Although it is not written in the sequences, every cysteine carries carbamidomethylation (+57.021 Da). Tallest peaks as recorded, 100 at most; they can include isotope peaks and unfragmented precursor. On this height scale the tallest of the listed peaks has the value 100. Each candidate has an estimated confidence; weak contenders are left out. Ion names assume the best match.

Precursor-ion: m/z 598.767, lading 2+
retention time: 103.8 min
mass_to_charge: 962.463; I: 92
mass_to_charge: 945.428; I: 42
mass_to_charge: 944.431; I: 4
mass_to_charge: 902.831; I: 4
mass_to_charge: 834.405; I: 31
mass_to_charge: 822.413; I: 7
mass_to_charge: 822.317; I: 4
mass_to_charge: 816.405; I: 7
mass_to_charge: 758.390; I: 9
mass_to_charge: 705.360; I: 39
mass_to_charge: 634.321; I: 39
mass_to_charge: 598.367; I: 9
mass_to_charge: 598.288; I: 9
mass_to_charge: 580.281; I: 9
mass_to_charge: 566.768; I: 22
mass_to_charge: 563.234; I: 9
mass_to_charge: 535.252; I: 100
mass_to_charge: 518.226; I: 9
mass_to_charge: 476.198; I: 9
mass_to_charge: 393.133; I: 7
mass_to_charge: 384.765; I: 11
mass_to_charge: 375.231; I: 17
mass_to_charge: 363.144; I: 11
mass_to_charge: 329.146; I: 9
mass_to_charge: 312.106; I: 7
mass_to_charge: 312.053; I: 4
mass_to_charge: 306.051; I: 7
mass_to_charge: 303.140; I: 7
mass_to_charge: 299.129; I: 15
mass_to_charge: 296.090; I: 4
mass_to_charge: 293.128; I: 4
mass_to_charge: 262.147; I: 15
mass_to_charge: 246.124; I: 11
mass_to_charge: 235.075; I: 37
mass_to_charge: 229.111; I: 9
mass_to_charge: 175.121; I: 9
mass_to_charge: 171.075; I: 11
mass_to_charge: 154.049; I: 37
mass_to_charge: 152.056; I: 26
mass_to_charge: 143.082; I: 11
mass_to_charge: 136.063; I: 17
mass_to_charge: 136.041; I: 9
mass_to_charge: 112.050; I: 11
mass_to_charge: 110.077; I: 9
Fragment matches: 375.231 [y3 +IDK] | 535.252 [y4 +C] | 634.321 [y5 +V] | 705.360 [y6 +A] | 834.405 [y7 +E] | 962.463 [y8 +Q] | 235.075 [b2 +SM(+15.99)] | 822.317 [b7] | 518.226 [y4-NH3] | 816.405 [y7-H2O] | 945.428 [y8-NH3] | 171.075 [b2-CH4SO] | 598.288 [b6-CH4SO] | 566.768 [precursor-CH4SO^2+] | 329.146 [int QEA]
Match: SM(+15.99)QEAVCIDK (almost certain)
Intensity explained: 61% | Stretches of unproven order: S1-M2, I8-K10

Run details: The analysed material came from Arabidopsis thaliana. Protease used: trypsin. Instrument used: TripleTOF 5600.